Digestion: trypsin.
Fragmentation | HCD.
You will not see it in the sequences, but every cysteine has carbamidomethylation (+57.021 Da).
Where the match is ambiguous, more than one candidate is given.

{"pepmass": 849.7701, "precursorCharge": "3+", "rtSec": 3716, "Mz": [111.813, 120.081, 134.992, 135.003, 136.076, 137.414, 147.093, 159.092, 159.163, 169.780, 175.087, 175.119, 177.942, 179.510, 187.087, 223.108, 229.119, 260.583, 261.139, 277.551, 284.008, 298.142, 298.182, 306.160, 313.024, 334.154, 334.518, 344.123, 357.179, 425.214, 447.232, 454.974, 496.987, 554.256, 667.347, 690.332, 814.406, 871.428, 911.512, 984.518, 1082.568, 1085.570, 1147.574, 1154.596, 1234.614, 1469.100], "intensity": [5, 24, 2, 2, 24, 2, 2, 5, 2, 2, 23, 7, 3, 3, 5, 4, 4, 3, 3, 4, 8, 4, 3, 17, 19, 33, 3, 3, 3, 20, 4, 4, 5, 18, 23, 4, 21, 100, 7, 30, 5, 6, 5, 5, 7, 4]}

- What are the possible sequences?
  FWIQDKGPIVESYIGFIESYR
Assignment confidence: 99%

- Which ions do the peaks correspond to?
  imm(F) 120.081, imm(Y) 136.076, imm(W) 159.092, y1 175.119, internal-VE 229.119, a2 306.160, b2 334.154, internal-IQD 357.179, y3 425.214, b3 447.232, y4 554.256, y5 667.347, b5 690.332, y6 814.406, y7 871.428, y8 984.518, b9 1085.570, y9 1147.574, y10 1234.614

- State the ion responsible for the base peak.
  At m/z 871.428: y7, corresponding to the last 7 residues (GFIESYR), charge 1+.